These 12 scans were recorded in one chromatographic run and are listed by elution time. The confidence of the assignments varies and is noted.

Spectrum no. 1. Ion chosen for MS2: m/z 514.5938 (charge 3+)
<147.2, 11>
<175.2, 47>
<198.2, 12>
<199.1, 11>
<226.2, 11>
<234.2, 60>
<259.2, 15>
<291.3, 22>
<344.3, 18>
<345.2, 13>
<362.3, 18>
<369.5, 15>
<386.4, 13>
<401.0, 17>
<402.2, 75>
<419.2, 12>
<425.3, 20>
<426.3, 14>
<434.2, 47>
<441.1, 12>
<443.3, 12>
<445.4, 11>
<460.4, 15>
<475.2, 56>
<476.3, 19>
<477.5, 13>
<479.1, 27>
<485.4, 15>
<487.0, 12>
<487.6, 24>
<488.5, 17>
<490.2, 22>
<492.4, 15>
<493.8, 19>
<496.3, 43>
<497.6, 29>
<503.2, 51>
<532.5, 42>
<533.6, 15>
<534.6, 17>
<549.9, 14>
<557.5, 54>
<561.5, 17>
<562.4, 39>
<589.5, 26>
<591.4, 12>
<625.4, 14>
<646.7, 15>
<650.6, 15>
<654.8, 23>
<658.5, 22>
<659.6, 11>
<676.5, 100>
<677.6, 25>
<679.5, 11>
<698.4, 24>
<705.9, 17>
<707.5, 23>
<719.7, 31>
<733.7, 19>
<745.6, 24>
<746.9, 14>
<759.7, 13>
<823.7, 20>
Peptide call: KK[+57.0215]EFEM[+15.9949]SNLQSK (confidence 0.35); else [+57.0215]-KKEFEM[+15.9949]SNLQSK (confidence 0.15); else KKE[+57.0215]FEM[+15.9949]SNLQSK (confidence 0.10); else K[+57.0215]KEFEM[+15.9949]SNLQSK (confidence 0.05)
The doubt is over which residue is modified.
Labelled peaks under the best match:
147.2,y(1)
234.2,y(2)
362.3,y(3)
475.2,y(4)
589.5,y(5)
676.5,y(6)
823.7,y(7)
707.5,y(11)²⁺
443.3,b(3)
719.7,b(5)
534.6,b(8)²⁺
344.3,y(3)-H2O
698.4,b(11)²⁺ or y(11)-H2O²⁺
476.3,y(4)+i
677.6,y(6)+i

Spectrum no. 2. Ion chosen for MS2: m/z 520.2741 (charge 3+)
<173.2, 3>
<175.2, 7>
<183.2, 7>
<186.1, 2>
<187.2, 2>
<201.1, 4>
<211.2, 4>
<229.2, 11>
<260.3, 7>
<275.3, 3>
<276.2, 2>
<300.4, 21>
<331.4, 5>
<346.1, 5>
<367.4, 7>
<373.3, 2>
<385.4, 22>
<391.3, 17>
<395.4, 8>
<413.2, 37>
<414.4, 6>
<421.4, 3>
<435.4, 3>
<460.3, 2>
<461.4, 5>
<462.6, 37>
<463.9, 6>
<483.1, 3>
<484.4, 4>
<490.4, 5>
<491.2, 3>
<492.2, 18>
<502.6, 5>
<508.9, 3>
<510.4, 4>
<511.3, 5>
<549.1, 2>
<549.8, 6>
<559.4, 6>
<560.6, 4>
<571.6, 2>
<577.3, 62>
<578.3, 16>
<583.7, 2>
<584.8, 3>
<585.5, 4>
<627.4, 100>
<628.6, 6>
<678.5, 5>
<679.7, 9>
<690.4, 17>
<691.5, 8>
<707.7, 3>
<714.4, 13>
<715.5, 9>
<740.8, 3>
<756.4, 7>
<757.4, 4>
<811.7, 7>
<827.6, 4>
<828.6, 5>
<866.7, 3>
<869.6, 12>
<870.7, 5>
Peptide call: [+57.0215]-KIAEQELLDASER (confidence 0.35); else K[+57.0215]IAEQELLDASER (confidence 0.30)
The doubt is over which residue is modified.
Labelled peaks under the best match:
175.2,y(1)
391.3,y(3)
577.3,y(5)
690.4,y(6)
186.1,b(1)
627.4,b(5)
756.4,b(6)
869.6,b(7)
435.4,b(7)²⁺
492.2,b(8)²⁺
373.3,y(3)-H2O
578.3,y(5)+i
691.5,y(6)+i
757.4,b(6)+i
870.7,b(7)+i

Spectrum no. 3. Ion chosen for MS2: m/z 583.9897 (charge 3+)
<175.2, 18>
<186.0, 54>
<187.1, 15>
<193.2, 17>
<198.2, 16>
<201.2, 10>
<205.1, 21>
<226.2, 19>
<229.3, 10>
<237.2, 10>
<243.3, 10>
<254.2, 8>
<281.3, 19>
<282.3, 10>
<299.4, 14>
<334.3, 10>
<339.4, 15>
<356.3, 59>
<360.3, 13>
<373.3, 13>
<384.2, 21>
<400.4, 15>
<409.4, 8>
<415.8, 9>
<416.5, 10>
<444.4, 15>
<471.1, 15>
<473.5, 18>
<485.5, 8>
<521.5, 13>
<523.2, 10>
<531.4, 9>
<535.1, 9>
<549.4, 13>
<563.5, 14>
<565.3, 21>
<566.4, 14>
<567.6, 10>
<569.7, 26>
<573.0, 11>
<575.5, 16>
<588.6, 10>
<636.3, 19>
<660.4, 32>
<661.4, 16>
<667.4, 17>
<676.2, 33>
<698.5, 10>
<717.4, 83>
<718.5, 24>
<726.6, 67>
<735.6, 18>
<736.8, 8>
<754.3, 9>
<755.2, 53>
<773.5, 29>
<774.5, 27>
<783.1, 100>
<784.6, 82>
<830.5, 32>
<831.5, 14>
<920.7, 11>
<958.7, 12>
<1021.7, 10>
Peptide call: not identified

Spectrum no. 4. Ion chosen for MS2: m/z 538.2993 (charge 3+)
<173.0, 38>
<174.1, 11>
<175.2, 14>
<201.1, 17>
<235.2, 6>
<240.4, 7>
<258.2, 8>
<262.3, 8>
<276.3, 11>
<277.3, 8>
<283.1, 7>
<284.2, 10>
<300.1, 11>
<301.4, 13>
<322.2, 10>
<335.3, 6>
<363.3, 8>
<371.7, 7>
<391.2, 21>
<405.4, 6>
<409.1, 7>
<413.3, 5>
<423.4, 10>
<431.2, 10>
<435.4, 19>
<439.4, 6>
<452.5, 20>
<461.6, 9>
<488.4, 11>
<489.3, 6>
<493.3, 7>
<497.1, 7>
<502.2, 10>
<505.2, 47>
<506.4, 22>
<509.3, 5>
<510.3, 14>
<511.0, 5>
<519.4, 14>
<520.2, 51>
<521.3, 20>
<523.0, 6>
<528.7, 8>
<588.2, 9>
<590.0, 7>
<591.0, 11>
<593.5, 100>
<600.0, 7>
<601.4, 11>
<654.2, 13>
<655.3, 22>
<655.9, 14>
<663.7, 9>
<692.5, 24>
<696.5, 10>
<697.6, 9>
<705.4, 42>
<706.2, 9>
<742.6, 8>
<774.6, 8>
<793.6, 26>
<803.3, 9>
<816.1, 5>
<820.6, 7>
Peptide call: no peptide assigned

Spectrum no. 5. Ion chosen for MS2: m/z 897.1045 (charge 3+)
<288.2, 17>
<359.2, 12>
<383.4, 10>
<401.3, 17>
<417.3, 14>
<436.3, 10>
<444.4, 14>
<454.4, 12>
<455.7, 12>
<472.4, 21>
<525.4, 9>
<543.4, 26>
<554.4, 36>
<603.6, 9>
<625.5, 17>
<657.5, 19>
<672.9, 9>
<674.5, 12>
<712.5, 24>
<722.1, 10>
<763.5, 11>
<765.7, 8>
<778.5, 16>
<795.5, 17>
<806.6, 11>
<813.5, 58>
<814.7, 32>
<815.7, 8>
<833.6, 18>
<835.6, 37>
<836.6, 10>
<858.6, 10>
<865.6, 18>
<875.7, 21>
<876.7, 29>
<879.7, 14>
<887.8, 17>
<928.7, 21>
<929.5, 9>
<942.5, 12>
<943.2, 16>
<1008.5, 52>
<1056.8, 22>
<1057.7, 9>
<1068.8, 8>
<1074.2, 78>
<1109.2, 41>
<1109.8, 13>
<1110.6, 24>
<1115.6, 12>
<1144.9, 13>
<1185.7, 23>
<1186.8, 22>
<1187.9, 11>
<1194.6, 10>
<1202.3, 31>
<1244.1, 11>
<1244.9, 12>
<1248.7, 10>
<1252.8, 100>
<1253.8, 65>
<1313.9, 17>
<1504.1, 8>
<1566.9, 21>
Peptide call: AITDAAMMAEELKKEQ[+0.9840]DTSAHLER (confidence 0.50); else AITDAAMMAEELKKEQDTSAHLER as its M+1 isotope (confidence 0.20)
The extra dalton could be deamidation or an isotope peak.
Labelled peaks under the best match:
417.3,y(3)
554.4,y(4)
625.5,y(5)
712.5,y(6)
813.5,y(7)
928.7,y(8)
722.1,y(12)²⁺
778.5,y(13)²⁺
943.2,y(16)²⁺
1008.5,y(17)²⁺
672.9,y(17)³⁺
1074.2,y(18)²⁺
1109.2,y(19)²⁺
401.3,b(4)
472.4,b(5)
543.4,b(6)
674.5,b(7)
1068.8,b(20)²⁺
383.4,b(4)-H2O
454.4,b(5)-H2O
525.4,b(6)-H2O
858.6,b(9)-H2O
444.4,a(5)
814.7,y(7)+i
929.5,y(8)+i

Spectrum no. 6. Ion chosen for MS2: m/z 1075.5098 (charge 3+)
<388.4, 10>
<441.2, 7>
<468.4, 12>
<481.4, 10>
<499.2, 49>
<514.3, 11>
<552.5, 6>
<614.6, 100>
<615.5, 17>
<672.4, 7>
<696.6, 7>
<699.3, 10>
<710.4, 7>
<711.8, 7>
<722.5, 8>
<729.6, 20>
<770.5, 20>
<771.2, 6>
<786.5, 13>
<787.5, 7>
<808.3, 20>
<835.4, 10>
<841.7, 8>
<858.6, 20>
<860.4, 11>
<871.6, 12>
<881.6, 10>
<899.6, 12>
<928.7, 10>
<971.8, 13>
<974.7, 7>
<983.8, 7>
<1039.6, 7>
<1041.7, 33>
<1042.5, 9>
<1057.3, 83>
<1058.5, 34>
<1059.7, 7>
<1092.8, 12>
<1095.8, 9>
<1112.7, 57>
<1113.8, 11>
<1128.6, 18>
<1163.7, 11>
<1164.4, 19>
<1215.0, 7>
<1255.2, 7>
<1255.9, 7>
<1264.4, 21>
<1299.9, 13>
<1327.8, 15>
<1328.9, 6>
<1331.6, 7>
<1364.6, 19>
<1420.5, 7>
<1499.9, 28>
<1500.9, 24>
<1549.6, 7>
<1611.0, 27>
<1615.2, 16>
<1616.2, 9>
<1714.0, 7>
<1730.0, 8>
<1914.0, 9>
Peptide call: [+43.0058]-AQKEEAAEAAAPASQNGDDLENLEDPEKLK (confidence 0.30)
Labelled peaks:
388.4,y(3)
614.6,y(5)
729.6,y(6)
858.6,y(7)
971.8,y(8)
1215.0,y(10)
1327.8,y(11)
1615.2,y(14)
808.3,y(14)²⁺
1611.0,b(16)
841.7,y(7)-NH3
1095.8,b(11)-H2O
615.5,y(5)+i
1328.9,y(11)+i
1616.2,y(14)+i

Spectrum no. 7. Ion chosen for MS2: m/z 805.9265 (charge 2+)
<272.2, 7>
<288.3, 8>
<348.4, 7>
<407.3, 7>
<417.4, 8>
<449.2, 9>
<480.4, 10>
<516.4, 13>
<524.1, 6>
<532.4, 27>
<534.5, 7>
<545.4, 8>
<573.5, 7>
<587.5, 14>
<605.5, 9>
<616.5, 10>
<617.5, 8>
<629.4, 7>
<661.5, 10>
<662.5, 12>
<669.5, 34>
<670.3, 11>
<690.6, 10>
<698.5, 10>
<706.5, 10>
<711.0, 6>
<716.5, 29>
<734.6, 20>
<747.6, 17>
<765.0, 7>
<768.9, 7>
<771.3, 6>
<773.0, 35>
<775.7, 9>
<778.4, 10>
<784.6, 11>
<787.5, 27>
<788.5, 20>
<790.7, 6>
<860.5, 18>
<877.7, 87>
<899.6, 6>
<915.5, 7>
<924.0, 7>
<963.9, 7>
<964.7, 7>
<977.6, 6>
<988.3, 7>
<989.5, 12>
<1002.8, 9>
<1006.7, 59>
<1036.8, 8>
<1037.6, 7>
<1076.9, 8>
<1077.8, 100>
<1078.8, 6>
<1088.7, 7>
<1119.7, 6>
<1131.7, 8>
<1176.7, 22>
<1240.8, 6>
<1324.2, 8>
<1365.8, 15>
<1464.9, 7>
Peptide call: TSVFVAEPK[+43.0058]ESFVK (confidence 0.90)
Labelled peaks:
480.4,y(4)
877.7,y(7)
1006.7,y(8)
1077.8,y(9)
1176.7,y(10)
662.5,y(11)²⁺
288.3,b(3)
534.5,b(5)
605.5,b(6)
734.6,b(7)
1002.8,b(9)
1131.7,b(10)
1365.8,b(12)
1464.9,b(13)
417.4,b(4)-H2O
516.4,b(5)-H2O
587.5,b(6)-H2O
716.5,b(7)-H2O
407.3,a(4)
1078.8,y(9)+i

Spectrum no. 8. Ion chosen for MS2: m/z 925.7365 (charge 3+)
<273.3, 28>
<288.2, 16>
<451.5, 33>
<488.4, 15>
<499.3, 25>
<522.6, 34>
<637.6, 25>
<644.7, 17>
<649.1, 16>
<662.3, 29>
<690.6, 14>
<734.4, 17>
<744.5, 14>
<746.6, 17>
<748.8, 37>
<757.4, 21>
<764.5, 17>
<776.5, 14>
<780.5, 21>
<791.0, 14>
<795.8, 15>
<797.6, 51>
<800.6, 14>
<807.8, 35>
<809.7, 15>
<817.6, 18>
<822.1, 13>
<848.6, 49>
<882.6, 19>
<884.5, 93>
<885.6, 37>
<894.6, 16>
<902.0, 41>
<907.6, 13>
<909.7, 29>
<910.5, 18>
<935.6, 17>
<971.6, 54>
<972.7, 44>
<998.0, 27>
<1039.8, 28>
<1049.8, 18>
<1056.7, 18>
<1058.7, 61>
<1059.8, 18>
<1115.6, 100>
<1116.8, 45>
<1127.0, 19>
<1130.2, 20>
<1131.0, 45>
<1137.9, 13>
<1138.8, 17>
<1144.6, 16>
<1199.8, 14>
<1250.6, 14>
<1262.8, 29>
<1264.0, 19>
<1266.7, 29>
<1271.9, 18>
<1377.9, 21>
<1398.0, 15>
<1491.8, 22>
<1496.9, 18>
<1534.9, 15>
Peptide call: QDSGQ[+0.9840]YTFKVENDFGSSSC[+57.0215]DAYLR (confidence 0.45); else QDSGQYTFKVENDFGSSSC[+57.0215]DAYLR as its M+1 isotope (confidence 0.20); else Q[+0.9840]DSGQYTFKVENDFGSSSC[+57.0215]DAYLR (confidence 0.10); else QDSGQYTFKVEN[+0.9840]DFGSSSC[+57.0215]DAYLR (confidence 0.05)
Labelled peaks under the best match:
451.5,y(3)
522.6,y(4)
637.6,y(5)
797.6,y(6)
884.5,y(7)
971.6,y(8)
1058.7,y(9)
1115.6,y(10)
1262.8,y(11)
1377.9,y(12)
1491.8,y(13)
746.6,y(13)²⁺
998.0,y(17)²⁺
1130.2,y(19)²⁺
1056.7,b(9)
757.4,b(13)²⁺
780.5,y(6)-NH3
1039.8,y(18)-H2O²⁺
499.3,b(5)-H2O
764.5,b(7)-NH3
1138.8,b(10)-NH3
822.1,b(14)-H2O²⁺
1266.7,y(22)²⁺ or b(11)-H2O
885.6,y(7)+i
1059.8,y(9)+i
1116.8,y(10)+i

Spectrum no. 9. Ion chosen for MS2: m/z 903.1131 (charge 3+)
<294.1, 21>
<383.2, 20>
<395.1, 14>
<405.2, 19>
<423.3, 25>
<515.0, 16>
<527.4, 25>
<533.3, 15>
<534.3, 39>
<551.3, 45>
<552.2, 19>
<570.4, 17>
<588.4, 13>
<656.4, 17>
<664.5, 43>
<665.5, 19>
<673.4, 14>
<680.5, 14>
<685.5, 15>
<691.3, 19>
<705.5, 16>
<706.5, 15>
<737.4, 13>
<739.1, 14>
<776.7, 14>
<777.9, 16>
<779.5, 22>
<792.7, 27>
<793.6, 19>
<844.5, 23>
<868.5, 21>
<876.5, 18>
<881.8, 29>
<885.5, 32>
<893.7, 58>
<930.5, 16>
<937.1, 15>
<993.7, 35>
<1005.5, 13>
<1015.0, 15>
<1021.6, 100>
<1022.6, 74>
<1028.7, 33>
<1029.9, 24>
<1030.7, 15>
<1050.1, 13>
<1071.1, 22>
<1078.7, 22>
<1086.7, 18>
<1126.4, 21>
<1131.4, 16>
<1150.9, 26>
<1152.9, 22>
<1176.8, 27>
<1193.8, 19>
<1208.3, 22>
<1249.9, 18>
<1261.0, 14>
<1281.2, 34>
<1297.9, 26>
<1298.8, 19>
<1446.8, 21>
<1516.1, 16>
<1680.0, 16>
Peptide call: KRIEGGSSN[+0.9840]VFSM[+15.9949]FEQTQIQEFK (confidence 0.35); else KR[+0.9840]IEGGSSNVFSM[+15.9949]FEQTQIQEFK (confidence 0.25); else KRIEGGSSNVFSM[+15.9949]FEQTQIQEFK as its M+1 isotope (confidence 0.20)
Labelled peaks under the best match:
294.1,y(2)
423.3,y(3)
551.3,y(4)
664.5,y(5)
792.7,y(6)
893.7,y(7)
1021.6,y(8)
1150.9,y(9)
1297.9,y(10)
527.4,b(4)
1176.8,b(11)
779.5,b(14)²⁺
1281.2,b(22)²⁺
552.2,y(4)+i
665.5,y(5)+i
1022.6,y(8)+i
1298.8,y(10)+i

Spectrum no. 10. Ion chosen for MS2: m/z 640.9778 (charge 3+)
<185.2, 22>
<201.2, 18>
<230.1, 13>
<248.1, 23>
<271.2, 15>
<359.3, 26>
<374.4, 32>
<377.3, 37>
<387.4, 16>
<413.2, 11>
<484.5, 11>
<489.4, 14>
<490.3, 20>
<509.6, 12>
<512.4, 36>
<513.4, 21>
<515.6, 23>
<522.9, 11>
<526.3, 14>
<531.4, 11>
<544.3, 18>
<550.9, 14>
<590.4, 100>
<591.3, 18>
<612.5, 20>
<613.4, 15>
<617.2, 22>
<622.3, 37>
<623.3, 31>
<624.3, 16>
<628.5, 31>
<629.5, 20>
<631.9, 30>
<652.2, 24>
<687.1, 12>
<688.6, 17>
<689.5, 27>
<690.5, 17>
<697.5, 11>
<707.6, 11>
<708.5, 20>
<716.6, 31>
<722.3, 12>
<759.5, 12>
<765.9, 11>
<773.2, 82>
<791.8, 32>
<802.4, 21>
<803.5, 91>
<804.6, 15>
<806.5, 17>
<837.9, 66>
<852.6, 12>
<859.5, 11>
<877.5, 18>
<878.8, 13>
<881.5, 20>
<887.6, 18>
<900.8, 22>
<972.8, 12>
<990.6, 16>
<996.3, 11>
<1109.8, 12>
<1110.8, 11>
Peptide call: C[+57.0215]SELEEELKNVTN[+0.9840]NLK (confidence 0.85); else C[+57.0215]SELEEELKNVTNN[+0.9840]LK (confidence 0.15)
The doubt is over which residue is modified.
Labelled peaks under the best match:
374.4,y(3)
489.4,y(4)
590.4,y(5)
689.5,y(6)
803.5,y(7)
522.9,y(9)²⁺
652.2,y(11)²⁺
716.6,y(12)²⁺
773.2,y(13)²⁺
837.9,y(14)²⁺
248.1,b(2)
377.3,b(3)
490.3,b(4)
877.5,b(7)
990.6,b(8)
617.2,b(10)²⁺
230.1,b(2)-H2O
550.9,b(9)-H2O²⁺
591.3,y(5)+i
804.6,y(7)+i

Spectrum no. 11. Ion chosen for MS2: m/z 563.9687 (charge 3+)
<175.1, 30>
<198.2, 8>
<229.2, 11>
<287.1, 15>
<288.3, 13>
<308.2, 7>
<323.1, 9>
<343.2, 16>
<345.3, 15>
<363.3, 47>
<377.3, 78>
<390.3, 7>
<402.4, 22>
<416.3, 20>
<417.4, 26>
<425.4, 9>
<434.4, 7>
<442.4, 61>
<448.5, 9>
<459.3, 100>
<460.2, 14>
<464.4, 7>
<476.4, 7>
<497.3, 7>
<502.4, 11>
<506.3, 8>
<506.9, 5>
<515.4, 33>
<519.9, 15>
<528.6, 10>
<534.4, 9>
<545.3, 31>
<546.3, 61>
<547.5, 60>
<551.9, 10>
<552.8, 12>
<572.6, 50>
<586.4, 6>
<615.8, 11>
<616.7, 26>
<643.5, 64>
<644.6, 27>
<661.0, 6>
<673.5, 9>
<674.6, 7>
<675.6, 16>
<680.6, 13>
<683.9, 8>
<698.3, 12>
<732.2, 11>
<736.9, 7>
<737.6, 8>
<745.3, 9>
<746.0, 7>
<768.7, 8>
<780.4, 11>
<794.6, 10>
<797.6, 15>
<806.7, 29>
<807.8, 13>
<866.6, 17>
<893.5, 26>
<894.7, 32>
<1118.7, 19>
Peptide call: [+43.0058]-GQNVQQVSYAIGALAK (confidence 0.85)
Labelled peaks:
402.4,y(4)
459.3,y(5)
572.6,y(6)
643.5,y(7)
806.7,y(8)
893.5,y(9)
497.3,y(10)²⁺
229.2,b(2)
343.2,b(3)
442.4,b(4)
698.3,b(6)
797.6,b(7)
1118.7,b(10)
680.6,b(13)²⁺
736.9,b(14)²⁺
425.4,b(4)-NH3
780.4,b(7)-NH3
866.6,b(8)-H2O
515.4,b(9)-H2O²⁺
616.7,b(11)²⁺ or y(12)-NH3²⁺
460.2,y(5)+i
644.6,y(7)+i
807.8,y(8)+i

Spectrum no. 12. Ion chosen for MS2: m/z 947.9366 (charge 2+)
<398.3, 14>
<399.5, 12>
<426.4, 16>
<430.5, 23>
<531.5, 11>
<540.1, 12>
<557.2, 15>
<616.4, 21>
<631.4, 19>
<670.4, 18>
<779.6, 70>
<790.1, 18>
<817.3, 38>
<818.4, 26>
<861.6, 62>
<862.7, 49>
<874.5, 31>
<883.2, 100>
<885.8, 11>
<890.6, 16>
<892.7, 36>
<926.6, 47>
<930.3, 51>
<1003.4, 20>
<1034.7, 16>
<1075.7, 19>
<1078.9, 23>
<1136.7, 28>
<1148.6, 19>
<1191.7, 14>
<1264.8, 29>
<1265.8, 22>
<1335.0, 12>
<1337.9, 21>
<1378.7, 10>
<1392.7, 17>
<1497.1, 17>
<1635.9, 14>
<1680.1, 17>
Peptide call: [+43.0058]-SGEGQEDAGELDFSGLLK (confidence 0.85)
Labelled peaks:
430.5,y(4)
779.6,y(7)
892.7,y(8)
1078.9,y(10)
540.1,y(10)²⁺
1264.8,y(12)
790.1,y(15)²⁺
883.2,y(17)²⁺
631.4,b(6)
817.3,b(8)
874.5,b(9)
1003.4,b(10)
1378.7,b(13)
1635.9,b(16)
1265.8,y(12)+i

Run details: Organism of origin: Mus musculus. Cleavage enzyme: trypsin. MS/MS on LTQ Orbitrap Elite, fragmentation by CID. The fragment scans are low resolution (about ±0.5 m/z).